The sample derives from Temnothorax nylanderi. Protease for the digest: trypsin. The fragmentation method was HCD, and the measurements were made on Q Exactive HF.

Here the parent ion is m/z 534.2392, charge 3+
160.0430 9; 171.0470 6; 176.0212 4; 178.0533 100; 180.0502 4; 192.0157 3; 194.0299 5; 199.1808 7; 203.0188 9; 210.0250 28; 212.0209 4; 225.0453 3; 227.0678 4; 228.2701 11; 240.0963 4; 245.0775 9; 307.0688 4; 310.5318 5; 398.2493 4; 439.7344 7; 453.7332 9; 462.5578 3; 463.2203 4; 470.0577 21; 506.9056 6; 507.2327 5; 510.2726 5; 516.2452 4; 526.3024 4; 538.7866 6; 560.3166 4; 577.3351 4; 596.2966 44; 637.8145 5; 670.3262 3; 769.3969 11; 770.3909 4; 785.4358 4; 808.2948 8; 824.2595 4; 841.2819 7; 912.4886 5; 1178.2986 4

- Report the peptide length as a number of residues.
  It has 13 residues.

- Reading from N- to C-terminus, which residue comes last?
  D = aspartate.

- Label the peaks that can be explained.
  398.2493 b3, 526.3024 b4, 769.3969 b6, 453.7332 b7++, 510.2726 b8++, 538.7866 b9++, 596.2966 b10++, 245.0775 y2-H2O

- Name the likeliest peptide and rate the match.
  RQLQQDHLGDM[Oxidation]ED, high

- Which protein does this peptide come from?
  phospholipase A1 (LOC112455578, A0A6J1PX22, Temnothorax curvispinosus), residues 233 to 245.

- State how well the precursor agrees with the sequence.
  m/z (calc) = 534.2389; error = +0.6 ppm.